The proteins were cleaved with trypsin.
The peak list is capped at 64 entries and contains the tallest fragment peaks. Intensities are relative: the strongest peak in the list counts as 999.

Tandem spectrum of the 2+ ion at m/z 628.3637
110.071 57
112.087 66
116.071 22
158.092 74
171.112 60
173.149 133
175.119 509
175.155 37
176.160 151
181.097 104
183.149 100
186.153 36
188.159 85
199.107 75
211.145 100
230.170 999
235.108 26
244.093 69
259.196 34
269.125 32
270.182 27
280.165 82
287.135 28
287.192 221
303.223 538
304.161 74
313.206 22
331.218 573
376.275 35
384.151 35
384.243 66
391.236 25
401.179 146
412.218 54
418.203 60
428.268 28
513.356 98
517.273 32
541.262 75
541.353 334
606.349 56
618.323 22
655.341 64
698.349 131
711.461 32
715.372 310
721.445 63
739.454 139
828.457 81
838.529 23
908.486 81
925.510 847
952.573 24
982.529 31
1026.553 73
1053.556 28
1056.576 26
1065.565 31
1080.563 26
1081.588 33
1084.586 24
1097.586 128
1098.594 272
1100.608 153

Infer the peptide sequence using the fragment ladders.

The neutral mass is 1254.713 Da for the 2+ precursor at m/z 628.3637.

y series read C-terminus first; origin at water plus a proton (19.018):
y1 175.119: +156.101 = R
y2 304.161: +129.042 = E
y3 418.203: +114.042 = N
y4 517.273: +99.070 = V
y5 618.323: +101.050 = T
y6 715.372: +97.049 = P
y7 828.457: +113.085 = L/I
y8 925.510: +97.053 = P
Going from the last y ion to the whole peptide (MH+): 330.21 = T with the terminal +229.16

Series: b; read from: N-terminus; start: a proton (1.007):
b1 331.218: +330.211 = T with the terminal +229.16
b2 428.268: +97.050 = P
b3 541.353: +113.085 = L/I
b5 739.454: +198.101 = a gap that fits P + T (order open)
b6 838.529: +99.075 = V
b7 952.573: +114.044 = N
Between the last b ion and the whole peptide (MH+ - H2O): 285.14 = a gap that fits E + R, or V + W (order open)

The match is (tmt)-TPLPTVNER (calculated mass 1254.713 Da). The masses do not tell L from I, so that choice is not read from the ladders.

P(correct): 0.99
Ions assigned: 230.170 [cleaved tag], 925.510 [y8], 331.218 [b1], 303.223 [a1], 175.119 [y1], 541.353 [b3], 715.372 [y6], 401.179 [y3-NH3], 739.454 [b5], 698.349 [y6-NH3], 181.097 [int PT-H2O], 211.145 [int PL], 183.149 [int PL-CO], 513.356 [a3], 908.486 [y8-NH3], 828.457 [y7], 541.262 [int PTVNE], 199.107 [int PT], 304.161 [y2], 158.092 [y1-NH3], 244.093 [int NE], 112.087 [imm. R-NH3], 721.445 [b5-H2O], 418.203 [y3], 171.112 [int PT-CO], 412.218 [int PTVN], 517.273 [y4], 711.461 [a5], 428.268 [b2], 287.135 [y2-NH3], 952.573 [b7], 838.529 [b6], 618.323 [y5]